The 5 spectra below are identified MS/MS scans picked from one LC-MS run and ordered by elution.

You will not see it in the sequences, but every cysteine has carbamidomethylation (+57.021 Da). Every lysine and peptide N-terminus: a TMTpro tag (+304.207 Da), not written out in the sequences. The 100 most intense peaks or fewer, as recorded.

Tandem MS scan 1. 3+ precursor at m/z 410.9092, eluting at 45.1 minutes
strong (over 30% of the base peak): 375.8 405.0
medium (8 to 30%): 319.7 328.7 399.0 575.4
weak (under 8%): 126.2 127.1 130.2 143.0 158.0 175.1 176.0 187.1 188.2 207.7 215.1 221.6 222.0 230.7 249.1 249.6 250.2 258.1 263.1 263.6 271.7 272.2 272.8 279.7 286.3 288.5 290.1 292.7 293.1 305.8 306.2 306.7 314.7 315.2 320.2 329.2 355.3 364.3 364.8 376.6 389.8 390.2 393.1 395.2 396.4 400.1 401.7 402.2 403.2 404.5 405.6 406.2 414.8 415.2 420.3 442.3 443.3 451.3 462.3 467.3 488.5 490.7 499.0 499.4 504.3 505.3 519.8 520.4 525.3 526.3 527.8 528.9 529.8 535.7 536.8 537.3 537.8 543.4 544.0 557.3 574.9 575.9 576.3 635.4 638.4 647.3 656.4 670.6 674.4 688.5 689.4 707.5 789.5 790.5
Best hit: HTIATLDR
P(correct): 99%
Elemental formula: C47[13C]7H92N14[15N]2O16; Calculated mass: 1229.7053 Da; Backbone bonds with an ion: 5 of 7
Ions assigned: {"175.1": "y1", "504.3": "y4", "575.4": "y5", "688.5": "y6", "395.2": "y7(2+)", "442.3": "b1", "543.4": "b2", "328.7": "b3(2+)", "364.3": "b4(2+)", "528.9": "b7(2+)", "525.3": "b2-18", "319.7": "b3-18(2+)", "355.3": "b4-18(2+)", "519.8": "b7-18(2+)", "405.0": "prec-18(3+)", "443.3": "b1+i", "505.3": "y4+i", "526.3": "b2-18+i", "689.4": "y6+i"}

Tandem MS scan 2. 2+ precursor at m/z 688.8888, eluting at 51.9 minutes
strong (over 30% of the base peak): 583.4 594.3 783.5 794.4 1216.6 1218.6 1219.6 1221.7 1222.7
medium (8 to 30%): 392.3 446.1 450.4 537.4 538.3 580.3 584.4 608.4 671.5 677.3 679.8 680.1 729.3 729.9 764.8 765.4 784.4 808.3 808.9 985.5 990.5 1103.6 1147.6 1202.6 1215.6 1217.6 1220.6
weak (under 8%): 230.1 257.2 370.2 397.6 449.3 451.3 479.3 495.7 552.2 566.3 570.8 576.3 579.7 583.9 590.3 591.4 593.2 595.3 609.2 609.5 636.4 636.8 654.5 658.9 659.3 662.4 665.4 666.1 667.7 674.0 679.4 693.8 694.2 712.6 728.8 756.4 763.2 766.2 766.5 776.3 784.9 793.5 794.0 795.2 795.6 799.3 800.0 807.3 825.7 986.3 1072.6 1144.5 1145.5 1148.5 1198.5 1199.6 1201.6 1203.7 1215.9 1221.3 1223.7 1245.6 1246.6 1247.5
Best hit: SSDAEPVLVR
P(correct): 99%
Elemental formula: C53[13C]7H102N14[15N]2O20; Calculated mass: 1375.7632 Da; Backbone bonds with an ion: 8 of 9
Ions assigned: {"583.4": "y5", "712.6": "y6", "783.5": "y7", "985.5": "y9", "392.3": "b1", "479.3": "b2", "594.3": "b3", "665.4": "b4", "794.4": "b5", "990.5": "b7", "1103.6": "b8", "1202.6": "b9", "257.2": "y2-17", "370.2": "y3-17", "765.4": "y7-18", "576.3": "b3-18", "776.3": "b5-18", "680.1": "prec-18(2+)", "595.3": "b3+i", "784.4": "y7+i", "795.2": "b5+i", "986.3": "y9+i", "1203.7": "b9+i"}

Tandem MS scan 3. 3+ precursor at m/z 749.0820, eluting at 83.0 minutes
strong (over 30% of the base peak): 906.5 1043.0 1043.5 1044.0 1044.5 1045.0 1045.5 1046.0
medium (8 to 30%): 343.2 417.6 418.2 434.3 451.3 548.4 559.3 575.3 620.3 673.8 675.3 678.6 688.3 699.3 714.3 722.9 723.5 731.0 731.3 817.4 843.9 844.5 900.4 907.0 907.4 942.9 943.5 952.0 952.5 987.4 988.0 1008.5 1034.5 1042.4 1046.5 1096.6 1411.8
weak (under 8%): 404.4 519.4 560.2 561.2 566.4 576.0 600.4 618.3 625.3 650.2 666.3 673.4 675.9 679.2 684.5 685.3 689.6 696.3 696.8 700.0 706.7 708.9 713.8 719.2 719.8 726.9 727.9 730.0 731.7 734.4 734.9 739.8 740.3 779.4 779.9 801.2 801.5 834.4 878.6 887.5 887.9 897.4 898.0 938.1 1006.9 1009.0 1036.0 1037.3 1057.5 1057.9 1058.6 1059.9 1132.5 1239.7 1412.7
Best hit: EPFRPFAPVVLESEAPR
P(correct): 99%
Elemental formula: C98[13C]7H162N24[15N]2O28; Calculated mass: 2244.2227 Da; Backbone bonds with an ion: 10 of 16
Ions assigned: {"343.2": "y3", "559.3": "y5", "688.3": "y6", "801.5": "y7", "900.4": "y8", "1096.6": "y10", "1411.8": "y13", "906.5": "y16(2+)", "434.3": "b1", "834.4": "b4", "673.8": "b9(2+)", "722.9": "b10(2+)", "843.9": "b12(2+)", "887.5": "b13(2+)", "952.5": "b14(2+)", "987.4": "b15(2+)", "575.3": "b7(2+) or y11-18(2+)", "560.2": "y5+i", "1412.7": "y13+i"}

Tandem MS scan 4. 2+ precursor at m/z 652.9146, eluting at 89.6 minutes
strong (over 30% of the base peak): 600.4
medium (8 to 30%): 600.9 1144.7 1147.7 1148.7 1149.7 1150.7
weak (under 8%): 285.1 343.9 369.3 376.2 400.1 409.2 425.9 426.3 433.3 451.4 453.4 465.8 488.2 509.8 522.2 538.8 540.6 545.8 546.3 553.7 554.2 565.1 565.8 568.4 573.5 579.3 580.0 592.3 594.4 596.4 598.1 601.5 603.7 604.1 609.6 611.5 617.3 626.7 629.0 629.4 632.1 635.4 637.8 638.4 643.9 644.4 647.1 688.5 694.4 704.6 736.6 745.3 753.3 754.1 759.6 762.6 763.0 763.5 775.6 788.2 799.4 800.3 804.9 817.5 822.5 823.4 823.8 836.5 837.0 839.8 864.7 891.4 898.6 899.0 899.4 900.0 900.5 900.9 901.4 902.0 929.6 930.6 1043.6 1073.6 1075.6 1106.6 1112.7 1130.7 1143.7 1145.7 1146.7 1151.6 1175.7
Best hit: AGLASLLLSR
P(correct): 90%
Elemental formula: C52[13C]7H106N14[15N]2O16; Calculated mass: 1303.8148 Da; Backbone bonds with an ion: 5 of 9
Ions assigned: {"929.6": "y9", "376.2": "b1", "617.3": "b4", "817.5": "b6", "930.6": "b7", "1043.6": "b8", "600.4": "b4-17", "643.9": "prec-18(2+)"}

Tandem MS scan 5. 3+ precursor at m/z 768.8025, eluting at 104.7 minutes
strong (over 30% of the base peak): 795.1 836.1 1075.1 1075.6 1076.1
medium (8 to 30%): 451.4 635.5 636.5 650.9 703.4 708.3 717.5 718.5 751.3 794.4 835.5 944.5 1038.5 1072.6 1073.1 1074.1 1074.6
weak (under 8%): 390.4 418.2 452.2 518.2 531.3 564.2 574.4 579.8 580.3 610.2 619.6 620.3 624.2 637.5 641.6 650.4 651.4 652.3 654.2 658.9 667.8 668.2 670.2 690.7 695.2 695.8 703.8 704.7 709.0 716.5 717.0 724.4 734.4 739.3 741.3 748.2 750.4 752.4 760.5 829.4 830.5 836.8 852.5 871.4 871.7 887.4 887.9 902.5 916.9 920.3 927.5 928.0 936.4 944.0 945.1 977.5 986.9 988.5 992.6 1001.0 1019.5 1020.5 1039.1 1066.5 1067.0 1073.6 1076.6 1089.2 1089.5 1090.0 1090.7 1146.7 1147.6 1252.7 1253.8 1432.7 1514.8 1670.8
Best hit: LLADLATRPLWDALK
P(correct): 90%
Elemental formula: C95[13C]14H180N22[15N]4O27; Calculated mass: 2303.3862 Da; Backbone bonds with an ion: 8 of 14
Ions assigned: {"451.4": "y1", "635.5": "y3", "750.4": "y4", "1146.7": "y7", "794.4": "y11(2+)", "944.5": "y14(2+)", "418.2": "b1", "531.3": "b2", "717.5": "b4", "830.5": "b5", "835.5": "b12(2+)", "390.4": "a1", "636.5": "y3+i"}

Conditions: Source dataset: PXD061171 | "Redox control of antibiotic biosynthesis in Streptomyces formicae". Sample species: Streptomyces formicae. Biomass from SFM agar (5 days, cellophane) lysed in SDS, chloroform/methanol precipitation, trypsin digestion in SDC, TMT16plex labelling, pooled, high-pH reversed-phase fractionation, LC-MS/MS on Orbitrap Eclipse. The sample: material: whole-cell biomass; medium: SFM agar; time: 5 days growth. The proteins underwent trypsin digestion. Acquired on Orbitrap Eclipse with CID. MS2 resolution: low (0.5 m/z tolerance).